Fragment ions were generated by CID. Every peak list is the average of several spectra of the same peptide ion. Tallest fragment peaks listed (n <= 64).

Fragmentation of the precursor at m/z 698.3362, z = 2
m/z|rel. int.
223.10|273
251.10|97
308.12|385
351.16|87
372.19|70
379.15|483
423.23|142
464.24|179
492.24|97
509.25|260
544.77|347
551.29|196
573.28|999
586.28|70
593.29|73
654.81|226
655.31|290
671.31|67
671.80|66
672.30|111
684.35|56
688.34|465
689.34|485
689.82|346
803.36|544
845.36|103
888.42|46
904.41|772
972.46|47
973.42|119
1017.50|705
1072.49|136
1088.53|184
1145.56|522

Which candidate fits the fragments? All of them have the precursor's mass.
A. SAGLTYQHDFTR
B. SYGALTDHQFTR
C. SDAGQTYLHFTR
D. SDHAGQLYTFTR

B, peptide SYGALTDHQFTR.

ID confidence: secure, 99%
Annotated peaks: 573.28 is y10++; 904.41 is y7; 1017.50 is y8; 803.36 is y6; 1145.56 is y10; 379.15 is b4; 688.34 is y5; 308.12 is b3; 544.77 is y9++; 689.82 is precursor-NH3++; 655.31 is y11++ 13C; 223.10 is a2; 509.25 is y8++; 654.81 is y11++; 551.29 is y4; 1088.53 is y9; 464.24 is a5; 423.23 is y3; 973.42 is b9; 845.36 is b8; 251.10 is b2; 492.24 is b5; 351.16 is a4; 593.29 is b6; 671.31 is y5-NH3